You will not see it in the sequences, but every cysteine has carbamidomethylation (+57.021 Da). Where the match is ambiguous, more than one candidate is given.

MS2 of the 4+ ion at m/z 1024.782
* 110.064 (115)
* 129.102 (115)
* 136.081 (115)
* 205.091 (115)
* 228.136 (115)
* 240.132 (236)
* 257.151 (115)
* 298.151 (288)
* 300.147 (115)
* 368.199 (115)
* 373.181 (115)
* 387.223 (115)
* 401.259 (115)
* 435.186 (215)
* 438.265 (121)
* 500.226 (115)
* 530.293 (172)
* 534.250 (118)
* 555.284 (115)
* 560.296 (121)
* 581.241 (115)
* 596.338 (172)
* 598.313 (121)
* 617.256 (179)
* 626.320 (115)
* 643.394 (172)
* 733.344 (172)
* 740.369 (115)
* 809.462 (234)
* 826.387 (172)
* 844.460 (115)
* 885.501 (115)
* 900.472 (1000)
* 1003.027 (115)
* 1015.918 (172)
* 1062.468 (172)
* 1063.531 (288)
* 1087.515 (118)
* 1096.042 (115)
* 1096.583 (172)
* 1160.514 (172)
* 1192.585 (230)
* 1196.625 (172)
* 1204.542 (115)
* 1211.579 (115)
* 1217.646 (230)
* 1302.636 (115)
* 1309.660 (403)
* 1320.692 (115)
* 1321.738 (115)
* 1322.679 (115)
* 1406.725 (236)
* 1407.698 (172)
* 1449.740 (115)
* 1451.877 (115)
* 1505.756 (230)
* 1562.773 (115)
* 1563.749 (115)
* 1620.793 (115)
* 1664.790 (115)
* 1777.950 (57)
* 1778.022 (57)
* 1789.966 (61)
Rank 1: AAEYVQAVFKDSPVTVTVVSNLNTLEKEYPCLAAVNR
Confidence: fairly confident
PTMs: only the fixed ones
Peak identities:
- 643.394: y6
- 900.472: y8
- 1063.531: y9
- 1192.585: y10
- 1320.692: y11
- 1449.740: y12
- 1562.773: y13
- 555.284: y14³⁺
- 1096.042: y19²⁺
- 435.186: b4
- 534.250: b5
- 733.344: b7
- 1309.660: b12
- 1505.756: b14
- 1003.027: b19²⁺
- 387.223: int TVVS

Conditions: Organism of origin: Cyprinus carpio. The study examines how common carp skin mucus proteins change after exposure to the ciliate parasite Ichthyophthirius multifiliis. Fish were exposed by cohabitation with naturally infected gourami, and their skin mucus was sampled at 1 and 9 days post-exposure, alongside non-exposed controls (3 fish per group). Sample conditions: material: skin mucus; treatment: Ichthyophthirius multifiliis exposure by cohabitation; time: 9 days post-exposure; group: exposed 9 days. Digestion: trypsin. Acquired on TripleTOF 5600.